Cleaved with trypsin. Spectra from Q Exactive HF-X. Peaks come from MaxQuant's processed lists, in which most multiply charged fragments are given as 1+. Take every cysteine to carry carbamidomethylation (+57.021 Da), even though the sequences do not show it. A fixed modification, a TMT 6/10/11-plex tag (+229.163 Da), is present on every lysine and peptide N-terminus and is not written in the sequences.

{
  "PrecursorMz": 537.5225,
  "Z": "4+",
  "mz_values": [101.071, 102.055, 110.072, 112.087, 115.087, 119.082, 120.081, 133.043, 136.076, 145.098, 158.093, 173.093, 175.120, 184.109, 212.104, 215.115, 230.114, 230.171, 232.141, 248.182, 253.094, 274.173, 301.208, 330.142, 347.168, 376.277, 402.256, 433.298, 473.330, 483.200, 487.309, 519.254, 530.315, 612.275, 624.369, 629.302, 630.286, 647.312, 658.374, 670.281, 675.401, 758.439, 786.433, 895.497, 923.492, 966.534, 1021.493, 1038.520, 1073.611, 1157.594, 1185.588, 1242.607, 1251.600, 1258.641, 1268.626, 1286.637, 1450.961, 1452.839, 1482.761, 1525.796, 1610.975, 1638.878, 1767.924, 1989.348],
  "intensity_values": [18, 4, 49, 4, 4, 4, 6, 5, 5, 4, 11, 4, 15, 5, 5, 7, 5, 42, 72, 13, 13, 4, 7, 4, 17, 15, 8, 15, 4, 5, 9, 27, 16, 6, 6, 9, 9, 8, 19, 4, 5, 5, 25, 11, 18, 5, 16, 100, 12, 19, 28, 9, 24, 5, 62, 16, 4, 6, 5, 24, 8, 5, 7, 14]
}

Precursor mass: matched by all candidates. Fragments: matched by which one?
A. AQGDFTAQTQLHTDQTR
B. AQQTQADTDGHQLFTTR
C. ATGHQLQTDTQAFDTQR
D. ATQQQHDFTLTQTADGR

The answer is D. b and y ions matched in the spectrum: 3 for A, 4 for B, 4 for C and 14 for D.

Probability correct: 0.99
Peak identities: y1 at 175.12; y2 at 232.14; y3 at 347.17; y5 at 519.25; y6 at 647.31; b1 at 301.21; b2 at 402.26; b3 at 530.32; b4 at 658.37; b5 at 786.43; b6 at 923.49; b7 at 1038.52; b8 at 1185.59; b9 at 1286.64; y1-NH3 at 158.09; y2-NH3 at 215.12; y3-NH3 at 330.14; y6-H2O at 629.30; y6-NH3 at 630.29; b7-NH3 at 1021.49; b9-H2O at 1268.63; b11-H2O at 1482.76; a5 at 758.44; a6 at 895.50; a8 at 1157.59; a9 at 1258.64; internal-TA-CO at 145.10; internal-TA at 173.09; internal-TQ-H2O at 212.10; internal-TQ at 230.11; internal-HD at 253.09; Q immonium at 101.07; H immonium at 110.07; R-NH3 immonium at 112.09; F immonium at 120.08; whole tag at 230.17